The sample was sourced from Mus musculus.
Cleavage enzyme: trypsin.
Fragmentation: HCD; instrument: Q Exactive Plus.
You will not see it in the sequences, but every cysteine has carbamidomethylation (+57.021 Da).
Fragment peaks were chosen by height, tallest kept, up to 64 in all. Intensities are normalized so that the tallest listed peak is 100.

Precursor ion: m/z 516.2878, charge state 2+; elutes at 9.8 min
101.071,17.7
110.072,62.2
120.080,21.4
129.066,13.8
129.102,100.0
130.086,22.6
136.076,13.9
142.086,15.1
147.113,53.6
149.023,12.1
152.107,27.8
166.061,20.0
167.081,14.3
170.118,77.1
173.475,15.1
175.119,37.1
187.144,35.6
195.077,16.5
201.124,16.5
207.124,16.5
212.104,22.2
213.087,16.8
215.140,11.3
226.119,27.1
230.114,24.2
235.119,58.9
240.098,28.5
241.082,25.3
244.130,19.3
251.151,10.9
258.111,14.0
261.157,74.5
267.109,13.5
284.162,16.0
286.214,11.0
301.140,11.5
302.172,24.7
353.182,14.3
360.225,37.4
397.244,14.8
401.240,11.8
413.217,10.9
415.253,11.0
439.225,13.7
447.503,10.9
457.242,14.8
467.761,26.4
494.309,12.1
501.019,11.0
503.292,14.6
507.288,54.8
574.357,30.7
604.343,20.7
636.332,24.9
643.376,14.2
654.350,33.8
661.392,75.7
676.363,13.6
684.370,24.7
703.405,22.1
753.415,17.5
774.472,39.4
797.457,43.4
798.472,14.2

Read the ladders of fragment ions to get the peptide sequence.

The precursor ion (m/z 516.2878, charge 2+) has a neutral mass of 1030.561 Da.

Reading the y ions from the C-terminus, with water plus a proton (19.018) as the start:
y1 147.113: +128.095 = K
y2 261.157: +114.044 = N
y3 360.225: +99.068 = V
y(n) 574.357: +214.132 = perhaps L/I + T (order unknown)
y(n) 661.392: +87.035 = S
y(n) 774.472: +113.080 = L/I
Final y -> MH+: 257.10 = perhaps C(+57.02) + P, or E + Q (order unknown)

Together the steps give (257.10 Da)LS(214.132 Da)VNK, with each open stretch written as its mass. L is written for L/I.

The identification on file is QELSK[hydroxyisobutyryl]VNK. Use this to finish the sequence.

257.10 Da is QE, whose residues add up to 257.101.
214.132 Da is K[hydroxyisobutyryl], whose residues add up to 214.132.
Its calculated mass is 1030.566 Da, and the precursor gives 1030.561.

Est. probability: 90%
Peak labels:
a1+: 101.071
y1-H2O+: 129.102
y1-NH3+: 130.086
y1+: 147.113
a2+: 230.114
b2-H2O+: 240.098
b2-NH3+: 241.082
y2-NH3+: 244.130
b2+: 258.111
y2+: 261.157
b3-H2O+: 353.182
y3+: 360.225
LSK[hydroxyisobutyryl]-H2O internal: 397.244
SK[hydroxyisobutyryl]V internal: 401.240
LSK[hydroxyisobutyryl] internal: 415.253
precursor-H2O++: 507.288
y4+: 574.357
y5-H2O+: 643.376
b5-H2O+: 654.350
y5+: 661.392
b6-H2O+: 753.415
y6+: 774.472